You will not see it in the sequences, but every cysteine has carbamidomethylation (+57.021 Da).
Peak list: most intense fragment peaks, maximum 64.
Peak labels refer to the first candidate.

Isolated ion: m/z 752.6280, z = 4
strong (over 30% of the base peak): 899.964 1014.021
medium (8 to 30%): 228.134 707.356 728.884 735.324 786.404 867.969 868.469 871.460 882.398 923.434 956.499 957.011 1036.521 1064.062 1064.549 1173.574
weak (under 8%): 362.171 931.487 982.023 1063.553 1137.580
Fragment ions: y16++ (899.964), y18++ (1014.021), y13++ (786.404), y15++ (871.460), b2 (228.134), y16-CH4SO++ isotope (868.469), y12++ (728.884), y16-CH4SO++ (867.969), y17++ (956.499), y9 (1173.574), b7 (735.324), y19++ isotope (1064.062), b8 (882.398), y5 (707.356), y7 (923.434), y8 (1036.521), y19++ (1063.553), y18-CH4SO++ (982.023), int FVD (362.171)
Putative peptide: NLTDYGAFVDLGGIDGLLHITDM[Oxidation]AWKR
Probability correct: 98%
Also possible: -
Modifications: oxidation on M23
Chemical formula: C135H207N35O41S
Calculated mass: 3006.4909 Da
Precursor error: -2.7 ppm
Explained intensity: 91%
Backbone bonds with an ion: 13 of 26
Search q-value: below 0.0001
Measured neutral mass: 3006.483 Da

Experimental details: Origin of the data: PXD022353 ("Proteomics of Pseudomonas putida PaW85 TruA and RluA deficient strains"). Derived from Pseudomonas putida KT2440. Sample conditions: strain: PaW85 (KT2440 isogenic); material: whole cells; genotype: wild type; medium: M9 glucose + casamino acids; time: mid-log phase. Proteins were digested with trypsin. Recorded on LTQ Orbitrap XL.